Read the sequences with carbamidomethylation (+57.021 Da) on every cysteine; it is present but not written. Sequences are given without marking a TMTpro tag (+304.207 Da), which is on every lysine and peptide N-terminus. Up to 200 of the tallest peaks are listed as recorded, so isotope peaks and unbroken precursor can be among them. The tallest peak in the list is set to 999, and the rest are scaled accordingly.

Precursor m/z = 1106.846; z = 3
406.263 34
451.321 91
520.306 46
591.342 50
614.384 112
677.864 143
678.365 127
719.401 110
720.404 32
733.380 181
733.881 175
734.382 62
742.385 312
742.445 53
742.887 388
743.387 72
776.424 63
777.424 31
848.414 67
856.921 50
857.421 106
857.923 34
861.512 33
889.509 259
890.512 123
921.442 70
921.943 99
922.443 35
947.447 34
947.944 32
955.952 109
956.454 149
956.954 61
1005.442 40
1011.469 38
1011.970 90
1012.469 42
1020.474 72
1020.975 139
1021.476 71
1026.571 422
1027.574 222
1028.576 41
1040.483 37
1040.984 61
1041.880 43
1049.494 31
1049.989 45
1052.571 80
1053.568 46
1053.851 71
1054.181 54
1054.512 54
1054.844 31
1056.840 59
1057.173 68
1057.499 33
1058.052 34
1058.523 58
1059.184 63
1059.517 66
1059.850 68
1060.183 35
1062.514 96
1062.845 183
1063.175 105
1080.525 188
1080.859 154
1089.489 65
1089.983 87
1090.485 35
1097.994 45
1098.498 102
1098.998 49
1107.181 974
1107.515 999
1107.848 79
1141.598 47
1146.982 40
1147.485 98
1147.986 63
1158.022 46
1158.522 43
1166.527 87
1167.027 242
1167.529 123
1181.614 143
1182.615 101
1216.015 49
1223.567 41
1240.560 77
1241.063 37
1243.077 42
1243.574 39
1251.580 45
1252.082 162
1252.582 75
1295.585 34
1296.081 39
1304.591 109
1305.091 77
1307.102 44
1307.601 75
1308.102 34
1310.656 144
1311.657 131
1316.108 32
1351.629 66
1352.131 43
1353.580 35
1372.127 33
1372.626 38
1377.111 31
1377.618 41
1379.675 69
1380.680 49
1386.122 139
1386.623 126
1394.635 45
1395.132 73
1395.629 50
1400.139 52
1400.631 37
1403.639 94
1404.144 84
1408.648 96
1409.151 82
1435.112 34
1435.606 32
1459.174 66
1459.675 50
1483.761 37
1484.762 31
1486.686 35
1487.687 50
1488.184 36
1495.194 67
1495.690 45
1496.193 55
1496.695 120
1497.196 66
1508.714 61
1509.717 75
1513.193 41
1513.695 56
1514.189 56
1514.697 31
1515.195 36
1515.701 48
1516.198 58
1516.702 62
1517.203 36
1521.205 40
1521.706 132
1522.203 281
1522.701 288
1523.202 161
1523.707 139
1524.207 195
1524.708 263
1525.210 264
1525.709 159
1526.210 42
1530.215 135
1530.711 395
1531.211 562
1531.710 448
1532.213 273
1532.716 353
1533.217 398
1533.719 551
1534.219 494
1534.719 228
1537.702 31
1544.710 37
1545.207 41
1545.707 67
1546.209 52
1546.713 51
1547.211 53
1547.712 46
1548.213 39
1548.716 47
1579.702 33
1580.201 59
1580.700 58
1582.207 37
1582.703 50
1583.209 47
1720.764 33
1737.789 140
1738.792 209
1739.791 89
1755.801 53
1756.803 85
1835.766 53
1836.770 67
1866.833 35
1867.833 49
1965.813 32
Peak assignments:
451.321: y1
614.384: y2
742.445: y3
1026.571: y5
1141.598: y6
677.864: y8²⁺
1483.761: y9
742.385: y9²⁺
856.921: y11²⁺
921.442: y12²⁺
406.263: b1
520.306: b2
591.342: b3
719.401: b4
776.424: b5
889.509: b6
1052.571: b7
1181.614: b8
1310.656: b9
1835.766: b13
1146.982: b17²⁺
733.380: y9-H2O²⁺
848.414: y11-NH3²⁺
955.952: y13-H3PO4²⁺
1020.474: y14-H3PO4²⁺
1251.580: y18-H3PO4²⁺
1379.675: b10-H3PO4
1508.714: b11-H3PO4
1737.789: b13-H3PO4
1866.833: b14-H3PO4
1040.483: b16-H3PO4²⁺
1097.994: b17-H3PO4²⁺
1166.527: b18-H3PO4²⁺
861.512: a6
678.365: y8²⁺+i
720.404: b4+i
733.881: y9-H2O²⁺+i
734.382: y9-H2O²⁺+2i
742.887: y9²⁺+i
743.387: y9²⁺+2i
777.424: b5+i
890.512: b6+i
921.943: y12²⁺+i
922.443: y12²⁺+2i
956.454: y13-H3PO4²⁺+i
956.954: y13-H3PO4²⁺+2i
1020.975: y14-H3PO4²⁺+i
1021.476: y14-H3PO4²⁺+2i
1027.574: y5+i
1028.576: y5+2i
1040.984: b16-H3PO4²⁺+i
1053.568: b7+i
1098.498: b17-H3PO4²⁺+i
1098.998: b17-H3PO4²⁺+2i
1147.485: b17²⁺+i
1147.986: b17²⁺+2i
1182.615: b8+i
1311.657: b9+i
1380.680: b10-H3PO4+i
1484.762: y9+i
1509.717: b11-H3PO4+i
1738.792: b13-H3PO4+i
1739.791: b13-H3PO4+2i
1836.770: b13+i
1867.833: b14-H3PO4+i
Possible sequences: {"TNAQGIYEES[+79.9663]ENDEGRDHFQYK": "99%"}
Formula: C127[13C]14H211N34[15N]4O52P
Monoisotopic mass: 3317.5123 Da
Intensity explained: 30%
Backbone bonds with an ion: 18 of 21
Measured neutral mass: 3317.516 Da

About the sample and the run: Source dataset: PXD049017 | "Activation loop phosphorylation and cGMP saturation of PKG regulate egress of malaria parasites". This sample is of Plasmodium falciparum 3D7 origin. Recorded for this sample: strain: 3D7; material: schizonts; treatment: compound 2 for 2 h then washout for 15 min; extract: phosphopeptides (SMOAC TiO2 and Fe-NTA), high pH reversed-phase fraction; tmt mix: PKG-GFP control, pkg T695A and pkg T695E lines (rapamycin treated), 3 biological x 2 technical replicates; fraction: 4. Protein digestion was performed with trypsin. Note that the data were acquired on Orbitrap Eclipse with CID fragmentation.